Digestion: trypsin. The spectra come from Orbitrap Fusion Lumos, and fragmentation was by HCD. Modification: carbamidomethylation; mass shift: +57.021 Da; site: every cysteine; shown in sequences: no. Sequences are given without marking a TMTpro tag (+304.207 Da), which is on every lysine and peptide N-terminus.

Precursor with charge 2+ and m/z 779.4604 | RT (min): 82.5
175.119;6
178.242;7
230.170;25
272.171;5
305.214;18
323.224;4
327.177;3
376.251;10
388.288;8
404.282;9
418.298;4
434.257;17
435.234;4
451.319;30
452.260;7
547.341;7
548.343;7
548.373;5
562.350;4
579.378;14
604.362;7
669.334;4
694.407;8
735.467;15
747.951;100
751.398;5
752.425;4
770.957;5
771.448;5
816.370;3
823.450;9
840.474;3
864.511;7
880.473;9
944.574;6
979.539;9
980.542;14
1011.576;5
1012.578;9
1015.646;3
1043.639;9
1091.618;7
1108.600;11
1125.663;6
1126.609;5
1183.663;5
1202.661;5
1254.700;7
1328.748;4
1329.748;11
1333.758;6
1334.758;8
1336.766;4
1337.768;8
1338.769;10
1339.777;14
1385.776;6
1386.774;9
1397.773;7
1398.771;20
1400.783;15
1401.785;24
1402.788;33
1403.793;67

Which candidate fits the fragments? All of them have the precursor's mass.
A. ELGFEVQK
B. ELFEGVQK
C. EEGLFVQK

B

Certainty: very strong, 99%
Assigned peaks:
305.214 cleaved tag
434.257 b1
451.319 y1
547.341 b2
562.350 y2-NH3
579.378 y2
694.407 b3
735.467 y4
823.450 b4
864.511 y5
880.473 b5
979.539 b6
1011.576 y6